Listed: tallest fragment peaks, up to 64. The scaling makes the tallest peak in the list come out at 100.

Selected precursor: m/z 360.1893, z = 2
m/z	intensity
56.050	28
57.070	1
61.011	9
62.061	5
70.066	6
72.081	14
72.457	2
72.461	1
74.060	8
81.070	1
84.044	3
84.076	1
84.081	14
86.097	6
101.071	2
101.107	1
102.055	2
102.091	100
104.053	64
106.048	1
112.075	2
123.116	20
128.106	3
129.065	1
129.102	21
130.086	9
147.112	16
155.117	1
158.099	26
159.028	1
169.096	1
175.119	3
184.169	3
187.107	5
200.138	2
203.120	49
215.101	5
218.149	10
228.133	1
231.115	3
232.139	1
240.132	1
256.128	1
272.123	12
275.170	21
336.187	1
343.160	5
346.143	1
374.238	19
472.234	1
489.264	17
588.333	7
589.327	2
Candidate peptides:
- MVDVGAK: firm
Modified residues: none; Chemical formula: C30H54N8O10S; Bond coverage: 6 of 6; Taxon: Nitrospira moscoviensis; Precursor neutral mass: 718.364 Da; Order not fixed by the main ion series: none
Matched peaks: y1 147.112; y2 218.149; y3 275.170; y4 374.238; y5 489.264; y6 588.333; b2 231.115; b3 346.143; y1-H2O 129.102; y1-NH3 130.086; y2-H2O 200.138; y5-NH3 472.234; a2 203.120; int. GA-CO 101.071; int. GA 129.065; int. VD-CO 187.107; int. VD 215.101; int. VGA 228.133; int. DVG 272.123; int. DVGA 343.160; imm. V 72.081; imm. K-NH3 84.081; imm. K 101.107; imm. M 104.053

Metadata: Organism(s): Nitrospira moscoviensis. Experimental condition: run type: fraction series; strain: M-1; genome: NZ_CP011801.1; material: cells; medium: NOB mineral salts medium with nitrite; setting: membrane bioreactor, steady state; extract: soluble protein fraction, high pH reversed-phase fractionated; fraction: high pH fraction 2. Digestion of the proteins employed trypsin. The instrument used was Q Exactive.